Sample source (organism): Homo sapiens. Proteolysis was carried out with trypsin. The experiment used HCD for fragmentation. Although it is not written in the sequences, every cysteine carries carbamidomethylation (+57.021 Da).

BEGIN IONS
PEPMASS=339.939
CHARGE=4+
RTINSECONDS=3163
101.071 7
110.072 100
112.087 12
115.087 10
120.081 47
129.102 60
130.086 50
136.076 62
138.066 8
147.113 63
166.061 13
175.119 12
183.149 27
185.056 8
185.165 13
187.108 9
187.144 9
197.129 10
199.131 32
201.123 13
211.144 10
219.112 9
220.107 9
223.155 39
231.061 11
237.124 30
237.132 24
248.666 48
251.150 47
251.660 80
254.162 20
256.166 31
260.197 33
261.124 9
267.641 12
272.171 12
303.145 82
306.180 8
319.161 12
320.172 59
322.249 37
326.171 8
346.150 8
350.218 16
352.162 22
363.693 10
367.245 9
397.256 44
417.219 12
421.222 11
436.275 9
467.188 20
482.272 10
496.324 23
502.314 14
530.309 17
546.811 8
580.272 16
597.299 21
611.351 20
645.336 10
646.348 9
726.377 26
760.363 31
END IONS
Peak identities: y1 +K = 147.113, y2 +I = 260.197, y3 +H = 397.256, y3^2+ = 199.131, y4 +V = 496.324, y4^2+ = 248.666, y5 +D = 611.351, y5^2+ = 306.180, y6 +N[Deamidated] = 726.377, y6^2+ = 363.693, y9^2+ +RPL = 546.811, b3 +TYR = 421.222, y1-18 = 129.102, y1-17 = 130.086, b10-17^2+ = 597.299, a2 = 237.124, int. PLN[Deamidated] = 326.171, int. VHI = 350.218, int. DVH = 352.162, int. RPL = 367.245, int. N[Deamidated]DVH = 467.188, int. RPLN[Deamidated] = 482.272, int. YRPL = 530.309, Imm-H = 110.072, Imm-R-17 = 112.087, Imm-Y = 136.076
Best hit: TYRPLN[Deamidated]DVHIK, 0.99
Matched intensity: 49%; Bonds covered: 8 of 10; Source protein: Peptidyl-prolyl cis-trans isomerase-like 3 (PPIL3, Q9H2H8); Residues: 140-150; Precursor neutral mass: 1355.727 Da